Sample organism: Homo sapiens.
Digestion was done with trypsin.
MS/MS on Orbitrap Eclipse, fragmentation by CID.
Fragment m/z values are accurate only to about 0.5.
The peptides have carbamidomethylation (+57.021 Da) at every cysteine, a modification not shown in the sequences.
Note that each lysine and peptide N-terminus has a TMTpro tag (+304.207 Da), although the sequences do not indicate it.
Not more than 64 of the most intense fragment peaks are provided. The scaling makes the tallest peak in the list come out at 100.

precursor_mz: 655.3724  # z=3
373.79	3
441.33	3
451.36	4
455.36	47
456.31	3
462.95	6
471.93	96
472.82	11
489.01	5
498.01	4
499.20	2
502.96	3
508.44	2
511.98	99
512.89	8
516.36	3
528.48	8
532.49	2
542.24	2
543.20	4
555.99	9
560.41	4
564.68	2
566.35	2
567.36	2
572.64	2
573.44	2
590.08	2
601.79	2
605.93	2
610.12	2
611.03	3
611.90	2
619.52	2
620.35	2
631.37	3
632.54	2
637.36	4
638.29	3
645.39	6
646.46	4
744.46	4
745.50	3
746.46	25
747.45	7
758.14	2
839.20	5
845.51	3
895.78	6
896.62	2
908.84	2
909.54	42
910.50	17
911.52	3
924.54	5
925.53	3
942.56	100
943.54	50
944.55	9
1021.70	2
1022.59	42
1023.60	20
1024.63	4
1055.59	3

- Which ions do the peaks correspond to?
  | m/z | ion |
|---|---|
| 516.36 | y4 |
| 645.39 | y5 +E |
| 744.46 | y6 +V |
| 845.51 | y7 +T |
| 942.56 | y8 +P |
| 471.93 | y8++ |
| 1055.59 | y9 +I |
| 528.48 | y9++ |
| 560.41 | b3 +IAA |
| 631.37 | b4 +A |
| 746.46 | b5 +D |
| 909.54 | b6 +Y |
| 455.36 | b6++ |
| 1022.59 | b7 +I |
| 511.98 | b7++ |
| 611.03 | b9++ +PT |
| 924.54 | y8-H2O |
| 632.54 | b4 M+1 |
| 747.45 | b5 M+1 |
| 910.50 | b6 M+1 |
| 943.54 | y8 M+1 |
| 1023.60 | b7 M+1 |

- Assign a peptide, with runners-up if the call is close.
  IAAADYIPTVEDILR
Conf.: 0.99